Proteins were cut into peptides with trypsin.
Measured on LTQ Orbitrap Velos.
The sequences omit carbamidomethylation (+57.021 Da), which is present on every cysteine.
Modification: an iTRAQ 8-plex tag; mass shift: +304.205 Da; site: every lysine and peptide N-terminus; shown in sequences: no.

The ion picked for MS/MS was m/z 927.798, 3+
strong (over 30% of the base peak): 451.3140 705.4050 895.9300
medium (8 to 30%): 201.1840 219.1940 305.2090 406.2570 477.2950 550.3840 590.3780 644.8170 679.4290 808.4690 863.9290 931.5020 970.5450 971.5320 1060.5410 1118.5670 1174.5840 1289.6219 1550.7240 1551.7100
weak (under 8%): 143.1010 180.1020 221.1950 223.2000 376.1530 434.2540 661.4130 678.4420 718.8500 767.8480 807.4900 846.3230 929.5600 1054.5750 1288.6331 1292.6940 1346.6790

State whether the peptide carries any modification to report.
Yes, oxidation on M13 and deamidation on Q16.

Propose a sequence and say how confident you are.
TALDPEENNFDLM(ox)YEQ(deam)VK
Match probability: 0.95

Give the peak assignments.
cleaved tag 305.2090 | internal DLM(ox) 376.1530 | b1 406.2570 | y1 451.3140 | b2 477.2950 | y2 550.3840 | b3 590.3780 | y3-H2O 661.4130 | y3 679.4290 | b4 705.4050 | y4 808.4690 | b6 931.5020 | y5 971.5320 | y6-CH4SO 1054.5750 | b7 1060.5410 | y6 1118.5670 | b8 1174.5840 | b9 1288.6331 | y8 1346.6790 | b11 1550.7240